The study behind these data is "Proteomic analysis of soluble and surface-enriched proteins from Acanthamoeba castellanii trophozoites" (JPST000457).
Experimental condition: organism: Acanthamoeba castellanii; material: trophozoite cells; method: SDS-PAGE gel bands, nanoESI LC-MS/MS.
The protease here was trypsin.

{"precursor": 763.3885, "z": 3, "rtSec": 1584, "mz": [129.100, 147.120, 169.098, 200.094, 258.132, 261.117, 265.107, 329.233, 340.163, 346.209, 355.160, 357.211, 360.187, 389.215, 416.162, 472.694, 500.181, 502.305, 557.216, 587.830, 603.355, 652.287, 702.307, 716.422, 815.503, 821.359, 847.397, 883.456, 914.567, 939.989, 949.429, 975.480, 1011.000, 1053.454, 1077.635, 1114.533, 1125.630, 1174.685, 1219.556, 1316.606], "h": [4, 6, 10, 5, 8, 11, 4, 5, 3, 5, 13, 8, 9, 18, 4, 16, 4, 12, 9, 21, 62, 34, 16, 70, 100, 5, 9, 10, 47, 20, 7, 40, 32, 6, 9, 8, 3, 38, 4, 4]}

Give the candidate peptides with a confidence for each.
GIPAADSN(deam)GKSDPYVVLTIGGQK
P(correct): 85%

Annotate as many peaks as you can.
389.215  y4
502.305  y5
603.355  y6
716.422  y7
815.503  y8
914.567  y9
1077.635  y10
1174.685  y11
939.989  y18^2+
975.480  y19^2+
1011.000  y20^2+
169.098  int PA
355.160  int PAAD

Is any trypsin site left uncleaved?
Cleavage did not occur after K10; the total is 1.